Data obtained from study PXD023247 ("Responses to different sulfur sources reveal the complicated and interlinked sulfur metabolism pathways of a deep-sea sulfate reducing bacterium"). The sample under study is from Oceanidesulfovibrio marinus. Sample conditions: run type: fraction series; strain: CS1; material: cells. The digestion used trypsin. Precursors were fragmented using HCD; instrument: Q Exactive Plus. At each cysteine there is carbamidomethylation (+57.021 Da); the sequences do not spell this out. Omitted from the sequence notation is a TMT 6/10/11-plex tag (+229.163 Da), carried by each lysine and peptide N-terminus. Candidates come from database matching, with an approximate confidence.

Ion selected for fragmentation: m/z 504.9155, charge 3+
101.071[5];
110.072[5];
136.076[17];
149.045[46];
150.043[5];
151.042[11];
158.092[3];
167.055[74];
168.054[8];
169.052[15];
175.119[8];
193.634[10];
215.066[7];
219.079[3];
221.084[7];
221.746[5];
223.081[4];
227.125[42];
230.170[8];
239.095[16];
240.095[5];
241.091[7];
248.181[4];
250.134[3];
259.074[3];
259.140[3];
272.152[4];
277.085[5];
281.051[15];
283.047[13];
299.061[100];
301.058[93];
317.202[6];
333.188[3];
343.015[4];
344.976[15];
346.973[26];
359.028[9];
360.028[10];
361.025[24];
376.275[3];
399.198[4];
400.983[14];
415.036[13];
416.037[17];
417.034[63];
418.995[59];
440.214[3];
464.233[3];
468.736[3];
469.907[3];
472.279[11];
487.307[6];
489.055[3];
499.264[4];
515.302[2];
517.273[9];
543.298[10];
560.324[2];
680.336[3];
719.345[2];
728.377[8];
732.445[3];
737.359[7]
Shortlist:
#1 STAATM[Oxidation]GALECR (prob. 85%)
Chemical formula: C57[13C]4H106N17[15N]O22S2 | Monoisotopic mass: 1511.7275 Da | Error: -1.9 ppm | Bonds covered: 3 of 11 | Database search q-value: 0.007 | Precursor neutral mass: 1511.725 Da
Interpreted peaks: 175.119 y1+ | 317.202 b1+ | 560.324 b4+ | 158.092 y1-NH3+ | 230.170 intact tag